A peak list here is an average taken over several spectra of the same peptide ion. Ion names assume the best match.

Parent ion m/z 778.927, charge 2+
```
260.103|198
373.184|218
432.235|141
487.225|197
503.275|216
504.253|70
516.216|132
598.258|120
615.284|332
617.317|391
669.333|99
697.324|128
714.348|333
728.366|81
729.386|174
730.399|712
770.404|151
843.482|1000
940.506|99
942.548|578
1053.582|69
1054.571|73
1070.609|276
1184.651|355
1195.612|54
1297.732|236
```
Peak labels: 260.10 -> b2, 373.18 -> b3, 432.24 -> y4, 487.23 -> b4, 503.28 -> y5, 516.22 -> C[+57.0215]LNQ internal, 598.26 -> b5-NH3, 615.28 -> b5, 617.32 -> y6, 697.32 -> b6-NH3, 714.35 -> b6, 729.39 -> y13²⁺, 730.40 -> y7, 770.40 -> precursor-NH3²⁺, 843.48 -> y8, 940.51 -> b8, 942.55 -> y9, 1053.58 -> y10-NH3, 1054.57 -> b9, 1070.61 -> y10, 1184.65 -> y11, 1297.73 -> y12
Peptide: VC[+57.0215]LNQVLLNAGEVK [99%]
Formula: C67H117N19O21S
Calculated monoisotopic mass: 1555.8392 Da
Backbone bonds with an ion: 10 of 13
Order taken from the database: G11-K14

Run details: Sample organism: Zea mays. Fragmentation method: CID.